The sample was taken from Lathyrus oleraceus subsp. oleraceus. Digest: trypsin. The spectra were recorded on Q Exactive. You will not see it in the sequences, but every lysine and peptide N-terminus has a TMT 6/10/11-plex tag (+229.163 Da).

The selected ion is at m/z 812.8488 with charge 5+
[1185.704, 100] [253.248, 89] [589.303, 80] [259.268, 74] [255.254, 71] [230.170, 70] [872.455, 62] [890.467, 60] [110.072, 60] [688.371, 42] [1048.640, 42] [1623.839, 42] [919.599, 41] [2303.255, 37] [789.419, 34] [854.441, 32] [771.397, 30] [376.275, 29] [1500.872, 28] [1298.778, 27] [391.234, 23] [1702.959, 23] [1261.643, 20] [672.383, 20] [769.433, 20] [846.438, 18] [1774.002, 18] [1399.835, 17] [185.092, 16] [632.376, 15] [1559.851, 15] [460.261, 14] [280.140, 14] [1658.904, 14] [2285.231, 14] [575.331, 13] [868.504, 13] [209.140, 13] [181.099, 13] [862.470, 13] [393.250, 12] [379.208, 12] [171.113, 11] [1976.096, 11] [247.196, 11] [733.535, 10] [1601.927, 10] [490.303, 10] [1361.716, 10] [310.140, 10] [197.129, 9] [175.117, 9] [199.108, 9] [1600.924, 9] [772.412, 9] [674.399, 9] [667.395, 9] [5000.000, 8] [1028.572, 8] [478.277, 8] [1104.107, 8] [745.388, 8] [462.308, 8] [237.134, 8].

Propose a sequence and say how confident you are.
* TEEVTTPPPVVAAHVPTETTATTTTIHEGEKK - confident

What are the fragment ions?
y6 = 1185.70; b3 = 589.30; intact tag = 230.17; b6-H2O = 872.46; b6 = 890.47; Imm-H = 110.07; b4 = 688.37; y5 = 1048.64; y4 = 919.60; y17 = 2303.26; b5 = 789.42; y1 = 376.28; y9 = 1500.87; y7 = 1298.78; int(PPPV) = 391.23; y11 = 1702.96; y12 = 1774.00; y8 = 1399.84; b2 = 460.26; int(AAH) = 280.14; b14 = 1658.90; y17-H2O = 2285.23; int(PVVAAH) = 575.33; int(HV-CO) = 209.14; int(TP-H2O) = 181.10; a6 = 862.47; int(PPVV) = 393.25; int(VAAH) = 379.21; int(VA) = 171.11; y14 = 1976.10; y2 = 733.54; y10 = 1601.93; int(PPPVV) = 490.30; int(PV) = 197.13; int(TP) = 199.11; int(HV) = 237.13

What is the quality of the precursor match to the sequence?
The deviation from the calculated m/z of 812.8470 is +2.3 ppm.

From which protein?
Ultraviolet-B-repressible dehydrin-related protein (Q8VYY0, Pisum sativum), residues 17 to 48.

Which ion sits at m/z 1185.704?
Assignment for m/z 1185.704: y6, i.e. the last 6 residues (HEGEKK), charge 1+.

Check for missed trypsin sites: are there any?
It contains 1, located after K31.